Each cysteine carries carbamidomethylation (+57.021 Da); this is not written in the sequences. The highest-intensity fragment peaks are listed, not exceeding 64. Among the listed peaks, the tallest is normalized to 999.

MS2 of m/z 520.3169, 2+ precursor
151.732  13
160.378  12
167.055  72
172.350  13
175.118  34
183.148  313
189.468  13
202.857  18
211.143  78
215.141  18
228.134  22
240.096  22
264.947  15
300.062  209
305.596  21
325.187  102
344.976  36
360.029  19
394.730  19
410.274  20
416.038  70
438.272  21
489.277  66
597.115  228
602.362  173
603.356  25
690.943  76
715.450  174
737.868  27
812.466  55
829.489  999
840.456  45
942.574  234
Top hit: PINLLNSLR 0.99
Elemental formula: C46H82N14O13; Intensity explained: 70%; Source protein: Phosphoribosylformylglycinamidine synthase subunit PurL (purL, P65900); Residues: 130-138; Protein's organism: Staphylococcus aureus; Precursor neutral mass: 1038.619 Da
Assignments:
  175.118 y(1)
  489.277 y(4)
  602.362 y(5)
  715.450 y(6)
  829.489 y(7)
  942.574 y(8)
  211.143 b(2)
  325.187 b(3)
  438.272 b(4)
  812.466 y(7)-NH3
  183.148 a(2)
  410.274 a(4)
  228.134 int(IN)

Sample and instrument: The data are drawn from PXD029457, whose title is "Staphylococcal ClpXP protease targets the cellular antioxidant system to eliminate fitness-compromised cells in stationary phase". Sample organism: Staphylococcus aureus. enzyme=trypsin. Instrument of acquisition: Orbitrap Fusion Lumos.